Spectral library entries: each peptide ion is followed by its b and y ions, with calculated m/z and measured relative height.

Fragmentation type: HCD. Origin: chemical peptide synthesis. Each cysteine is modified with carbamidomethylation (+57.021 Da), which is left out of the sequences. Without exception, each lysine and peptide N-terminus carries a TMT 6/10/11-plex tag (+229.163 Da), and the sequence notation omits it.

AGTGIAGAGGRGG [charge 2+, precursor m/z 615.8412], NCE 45
133.061; 5 (y2),
289.162; 11 (y3),
301.207; 36 (b1),
346.183; 8 (y4),
358.229; 28 (b2),
403.205; 9 (y5),
459.276; 27 (b3),
474.242; 13 (y6),
516.298; 100 (b4),
531.263; 26 (y7),
549.815; 7 (b11 2+),
602.300; 33 (y8),
629.382; 83 (b5),
700.419; 38 (b6),
715.385; 12 (y9),
757.441; 62 (b7),
772.406; 26 (y10),
828.478; 15 (b8),
873.454; 17 (y11),
885.499; 8 (b9),
930.475; 39 (y12),
942.521; 7 (b10)

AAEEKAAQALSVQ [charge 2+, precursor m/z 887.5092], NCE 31
147.076; 3 (y1),
246.145; 2 (y2),
301.207; 11 (b1),
333.177; 1 (y3),
372.244; 6 (b2),
501.287; 9 (b3),
529.816; 11 (b6 2+),
565.335; 23 (b7 2+),
629.364; 61 (b8 2+),
664.882; 100 (b9 2+),
721.424; 97 (b10 2+),
764.940; 97 (b11 2+),
814.475; 26 (b12 2+),
987.588; 3 (b5),
1058.625; 3 (b6),
1144.689; 2 (y9),
1257.720; 4 (b8),
1273.731; 1 (y10),
1328.757; 3 (b9),
1441.842; 2 (b10),
1473.811; 1 (y12)

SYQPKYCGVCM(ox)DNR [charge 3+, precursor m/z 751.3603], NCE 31
175.119; 9 (y1),
289.162; 100 (y2),
317.202; 7 (b1),
404.189; 2 (y3),
480.266; 6 (b2),
531.821; 14 (b5 2+),
608.324; 19 (b3),
613.353; 11 (b6 2+),
693.368; 11 (b7 2+),
711.255; 2 (y5),
721.879; 8 (b8 2+),
771.413; 19 (b9 2+),
822.878; 11 (y11 2+),
851.428; 10 (b10 2+),
867.345; 3 (y7),
886.908; 3 (y12 2+),
924.946; 3 (b11 2+),
968.439; 4 (y13 2+),
982.459; 53 (b12 2+),
1027.375; 2 (y8),
1039.481; 8 (b13 2+),
1190.439; 2 (y9)

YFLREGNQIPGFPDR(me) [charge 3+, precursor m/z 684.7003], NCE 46
189.135; 100 (y1),
303.156; 3 (y5 2+),
304.162; 3 (y2),
351.682; 1 (y6 2+),
393.234; 29 (b1),
401.214; 14 (y3),
405.247; 5 (b4 2+),
469.768; 2 (b5 2+),
529.275; 2 (y9 2+),
540.302; 33 (b2),
548.283; 4 (y4),
555.301; 9 (b7 2+),
619.330; 17 (b8 2+),
653.386; 18 (b3),
675.872; 5 (b9 2+),
700.357; 1 (y12 2+),
702.357; 33 (y6),
724.398; 1 (b10 2+),
752.909; 4 (b11 2+),
815.441; 2 (y7),
830.434; 1 (y14 2+),
943.500; 1 (y8),
1109.594; 5 (b7),
1114.564; 2 (y10),
1237.653; 3 (b8),
1243.607; 1 (y11)

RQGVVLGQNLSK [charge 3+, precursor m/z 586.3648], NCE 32
257.669; 2 (b2 2+),
288.700; 1 (y3 2+),
335.714; 6 (b4 2+),
376.276; 22 (y1),
385.248; 22 (b5 2+),
386.271; 3 (b1),
409.750; 2 (y5 2+),
441.790; 25 (b6 2+),
463.308; 100 (y2),
470.301; 18 (b7 2+),
494.803; 2 (y7 2+),
534.330; 48 (b8 2+),
571.351; 2 (b3),
576.392; 37 (y3),
591.351; 89 (b9 2+),
647.893; 31 (b10 2+),
670.420; 5 (b4),
690.435; 36 (y4),
691.409; 17 (b11 2+),
769.488; 12 (b5),
818.493; 6 (y5),
875.515; 22 (y6),
882.572; 10 (b6),
939.594; 12 (b7),
988.599; 6 (y7),
1067.652; 7 (b8),
1087.667; 2 (y8),
1181.695; 6 (b9)

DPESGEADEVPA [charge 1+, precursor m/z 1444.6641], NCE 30
187.108; 2 (y2),
345.197; 57 (b1),
442.250; 2 (b2),
571.292; 17 (b3),
658.325; 12 (b4),
715.346; 6 (b5),
844.389; 27 (b6),
915.426; 14 (b7),
1030.453; 59 (b8),
1100.474; 3 (y11),
1159.495; 100 (b9),
1258.564; 73 (b10),
1355.616; 1 (b11)

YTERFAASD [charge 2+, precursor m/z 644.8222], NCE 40
134.045; 31 (y1),
221.077; 100 (y2),
292.114; 10 (y3),
363.151; 1 (y4),
390.216; 88 (b4 2+),
393.234; 75 (b1),
398.185; 7 (y7 2+),
463.750; 16 (b5 2+),
494.281; 65 (b2),
499.269; 19 (b6 2+),
510.219; 3 (y5),
534.787; 13 (b7 2+),
578.303; 19 (b8 2+),
623.324; 74 (b3),
666.321; 37 (y6),
779.425; 3 (b4),
795.363; 10 (y7),
896.411; 24 (y8),
997.530; 3 (b6)

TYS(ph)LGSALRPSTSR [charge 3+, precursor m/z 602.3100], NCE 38
175.119; 55 (y1),
262.151; 4 (y2),
274.145; 12 (y5 2+),
331.218; 13 (b1),
352.196; 2 (y6 2+),
363.199; 3 (y3),
408.738; 4 (y7 2+),
444.257; 10 (y8 2+),
450.231; 6 (y4),
487.773; 5 (y9 2+),
494.281; 10 (b2),
516.283; 14 (y10 2+),
547.283; 100 (y5),
572.825; 40 (y11 2+)

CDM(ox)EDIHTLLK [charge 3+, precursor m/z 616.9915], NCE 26
376.276; 43 (y1),
420.779; 59 (y5 2+),
477.321; 87 (y6 2+),
489.360; 71 (y2),
505.228; 12 (b2),
534.834; 3 (y7 2+),
573.742; 85 (b7 2+),
602.444; 59 (y3),
624.265; 74 (b8 2+),
672.873; 7 (y9 2+),
680.807; 31 (b9 2+),
703.492; 100 (y4),
737.349; 22 (b10 2+),
781.306; 3 (b4),
840.550; 10 (y5),
896.333; 94 (b5),
1009.417; 42 (b6)

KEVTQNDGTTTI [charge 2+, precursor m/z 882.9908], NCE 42
132.102; 12 (y1),
233.150; 36 (y2),
334.197; 1 (y3),
579.848; 33 (b6 2+),
587.428; 32 (b1),
637.361; 100 (b7 2+),
665.872; 40 (b8 2+),
716.471; 39 (b2),
766.920; 1 (b10 2+),
815.539; 20 (b3),
916.587; 12 (b4),
1044.645; 8 (b5),
1158.688; 5 (b6),
1273.715; 9 (b7),
1330.737; 4 (b8)

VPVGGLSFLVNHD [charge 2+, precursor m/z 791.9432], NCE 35
134.045; 3 (y1),
271.104; 65 (y2),
329.239; 100 (b1),
385.147; 38 (y3),
426.291; 3 (b2),
484.215; 11 (y4),
525.360; 12 (b3),
582.381; 5 (b4),
597.299; 3 (y5),
639.403; 14 (b5),
725.424; 5 (b12 2+),
744.367; 3 (y6),
752.487; 14 (b6),
831.400; 5 (y7),
839.519; 31 (b7),
986.587; 41 (b8),
1058.526; 5 (y10),
1099.671; 36 (b9),
1198.740; 18 (b10),
1254.648; 21 (y12),
1312.783; 15 (b11)